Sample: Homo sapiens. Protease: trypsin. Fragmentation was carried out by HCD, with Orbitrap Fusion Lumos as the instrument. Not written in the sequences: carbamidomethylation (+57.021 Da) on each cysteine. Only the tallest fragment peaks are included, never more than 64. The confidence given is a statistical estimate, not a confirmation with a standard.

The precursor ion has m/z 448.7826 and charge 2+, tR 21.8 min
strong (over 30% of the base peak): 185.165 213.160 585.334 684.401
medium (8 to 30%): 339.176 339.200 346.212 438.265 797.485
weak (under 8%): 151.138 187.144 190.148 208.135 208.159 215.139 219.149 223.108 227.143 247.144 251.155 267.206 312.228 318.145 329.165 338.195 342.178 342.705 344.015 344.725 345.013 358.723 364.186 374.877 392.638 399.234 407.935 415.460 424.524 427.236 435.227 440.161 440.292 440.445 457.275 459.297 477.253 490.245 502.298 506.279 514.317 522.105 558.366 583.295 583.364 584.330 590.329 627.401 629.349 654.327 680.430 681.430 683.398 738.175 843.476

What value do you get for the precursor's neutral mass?
Using (m/z − 1.00728) × 2, the mass is 895.551 Da.

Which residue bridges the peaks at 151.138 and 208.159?
The two peaks differ by 57.021; this matches glycine (G), residue mass 57.021.

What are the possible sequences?
VLVFVMGK[+4.0251]
Confidence: 99%

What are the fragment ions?
151.138 [y1], 185.165 [a2], 190.148 [y2-H2O], 208.159 [y2], 213.160 [b2], 219.149 [VF-CO internal], 247.144 [VF internal], 312.228 [b3], 339.200 [y3], 342.705 [y6++], 346.212 [VFV internal], 438.265 [y4], 459.297 [b4], 477.253 [VFVM internal], 558.366 [b5], 585.334 [y5], 684.401 [y6], 797.485 [y7]

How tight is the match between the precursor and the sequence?
That is an error of +0.4 ppm, since the calculated m/z is 448.7824.

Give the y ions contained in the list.
y1, y2, y3, y4, y5, y6 and y7.

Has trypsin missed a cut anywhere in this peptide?
No missed cleavages.

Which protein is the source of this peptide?
Profilin-2 (PFN2, P35080), residues 109 to 116.